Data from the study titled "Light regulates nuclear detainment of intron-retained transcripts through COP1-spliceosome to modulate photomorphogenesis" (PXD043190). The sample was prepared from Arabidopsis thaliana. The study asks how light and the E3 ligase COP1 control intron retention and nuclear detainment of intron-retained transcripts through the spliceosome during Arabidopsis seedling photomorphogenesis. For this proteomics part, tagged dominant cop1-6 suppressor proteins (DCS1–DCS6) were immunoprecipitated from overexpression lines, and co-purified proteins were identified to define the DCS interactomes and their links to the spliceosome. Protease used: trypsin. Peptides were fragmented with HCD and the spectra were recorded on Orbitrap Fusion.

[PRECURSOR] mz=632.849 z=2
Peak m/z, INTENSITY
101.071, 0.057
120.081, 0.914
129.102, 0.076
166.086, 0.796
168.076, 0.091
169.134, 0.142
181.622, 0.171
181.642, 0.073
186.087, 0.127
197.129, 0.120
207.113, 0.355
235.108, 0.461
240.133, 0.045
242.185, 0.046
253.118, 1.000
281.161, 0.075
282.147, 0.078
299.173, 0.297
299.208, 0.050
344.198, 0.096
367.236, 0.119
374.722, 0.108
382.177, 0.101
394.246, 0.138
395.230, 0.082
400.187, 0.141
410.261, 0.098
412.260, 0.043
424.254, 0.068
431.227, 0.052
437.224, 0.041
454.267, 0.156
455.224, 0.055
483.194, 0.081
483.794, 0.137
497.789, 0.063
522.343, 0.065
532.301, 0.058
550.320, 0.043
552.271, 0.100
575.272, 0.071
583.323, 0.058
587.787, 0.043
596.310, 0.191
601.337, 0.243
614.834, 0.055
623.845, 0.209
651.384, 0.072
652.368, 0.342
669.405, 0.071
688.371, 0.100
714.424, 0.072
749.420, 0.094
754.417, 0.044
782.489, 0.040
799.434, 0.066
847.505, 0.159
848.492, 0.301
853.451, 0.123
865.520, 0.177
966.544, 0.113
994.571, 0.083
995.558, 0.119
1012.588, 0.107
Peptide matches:
  QGLIKEPVFSF (0.99)
Elemental formula: C61H93N13O16
Measured neutral mass: 1263.683 Da
Peptide ends: one end was not made by the enzyme
Residues whose order the peaks leave open: Q1-G2, K5-E6, P7-V8
Peak identities:
| m/z | ion |
|---|---|
| 101.071 | a1+ |
| 120.081 | immonium F |
| 166.086 | y1+ |
| 168.076 | b2-H2O+ |
| 169.134 | internal PV-CO |
| 186.087 | b2+ |
| 197.129 | internal PV |
| 235.108 | y2-H2O+ |
| 253.118 | y2+ |
| 281.161 | b3-H2O+ |
| 282.147 | b3-NH3+ |
| 299.173 | b3+ |
| 344.198 | internal PVF |
| 374.722 | b7-H2O++ |
| 382.177 | y3-H2O+ |
| 394.246 | b4-H2O+ |
| 395.230 | b4-NH3+ |
| 400.187 | y3+ |
| 412.260 | b4+ |
| 424.254 | b8-H2O++ |
| 454.267 | internal KEPV |
| 497.789 | b9-H2O++ |
| 522.343 | b5-H2O+ |
| 550.320 | b10++ |
| 596.310 | y5+ |
| 623.845 | precursor-H2O++ |
| 651.384 | b6-H2O+ |
| 652.368 | b6-NH3+ |
| 669.405 | b6+ |
| 749.420 | b7-NH3+ |
| 847.505 | b8-H2O+ |
| 848.492 | b8-NH3+ |
| 853.451 | y7+ |
| 865.520 | b8+ |
| 966.544 | y8+ |
| 994.571 | b9-H2O+ |
| 995.558 | b9-NH3+ |
| 1012.588 | b9+ |